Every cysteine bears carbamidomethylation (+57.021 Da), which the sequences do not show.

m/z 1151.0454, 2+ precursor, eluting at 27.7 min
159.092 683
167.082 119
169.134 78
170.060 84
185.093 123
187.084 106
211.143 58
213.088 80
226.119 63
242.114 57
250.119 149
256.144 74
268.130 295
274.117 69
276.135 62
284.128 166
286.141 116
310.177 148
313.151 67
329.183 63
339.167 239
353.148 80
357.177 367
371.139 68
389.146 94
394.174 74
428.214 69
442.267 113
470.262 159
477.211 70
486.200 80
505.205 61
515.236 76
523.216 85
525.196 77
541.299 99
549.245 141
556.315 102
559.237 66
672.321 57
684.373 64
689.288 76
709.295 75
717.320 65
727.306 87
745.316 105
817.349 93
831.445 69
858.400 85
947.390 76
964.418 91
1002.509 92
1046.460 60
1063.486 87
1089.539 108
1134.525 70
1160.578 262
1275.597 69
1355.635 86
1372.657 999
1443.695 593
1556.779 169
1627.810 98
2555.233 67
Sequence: SDWPSTAIAPDASGNFQFVYK
Probability correct: 0.99
Competing matches: nothing close
PTMs: none
Elemental formula: C106H149N25O33
Error: +0.6 ppm
Share of listed intensity explained: 65%
Bonds covered: 14 of 20
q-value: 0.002
Protein's organism: Pseudomonas aeruginosa
Observed mass: 2300.076 Da
Order not fixed by the main ion series: S1-W3, S5-T6, G14-N15, F18-V19, Y20-K21
Fragment annotation:
159.092 683 W immonium
167.082 119 PS-H2O internal
169.134 78 n/a
170.060 84 n/a
185.093 123 PS internal
187.084 106 n/a
211.143 58 n/a
213.088 80 PD internal
226.119 63 n/a
242.114 57 n/a
250.119 149 n/a
256.144 74 n/a
268.130 295 PST-H2O internal
274.117 69 n/a
276.135 62 FQ internal
284.128 166 n/a
286.141 116 PST internal
310.177 148 y(2)
313.151 67 n/a
329.183 63 n/a
339.167 239 n/a
353.148 80 n/a
357.177 367 PSTA internal
371.139 68 b(3)-H2O
389.146 94 b(3)
394.174 74 n/a
428.214 69 n/a
442.267 113 n/a
470.262 159 PSTAI internal
477.211 70 n/a
486.200 80 b(4)
505.205 61 n/a
515.236 76 n/a
523.216 85 n/a
525.196 77 n/a
541.299 99 PSTAIA internal
549.245 141 n/a
556.315 102 y(4)
559.237 66 n/a
672.321 57 n/a
684.373 64 y(5)
689.288 76 n/a
709.295 75 n/a
717.320 65 a(7)
727.306 87 b(7)-H2O
745.316 105 b(7)
817.349 93 n/a
831.445 69 y(6)
858.400 85 b(8)
947.390 76 n/a
964.418 91 n/a
1002.509 92 y(8)
1046.460 60 n/a
1063.486 87 n/a
1089.539 108 y(9)
1134.525 70 n/a
1160.578 262 y(10)
1275.597 69 y(11)
1355.635 86 y(12)-NH3
1372.657 999 y(12)
1443.695 593 y(13)
1556.779 169 y(14)
1627.810 98 y(15)
2555.233 67 n/a

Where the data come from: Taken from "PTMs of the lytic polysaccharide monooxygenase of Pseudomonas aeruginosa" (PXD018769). Biological source: Pseudomonas aeruginosa. enzyme=trypsin. Tandem mass spectra were obtained on Q Exactive.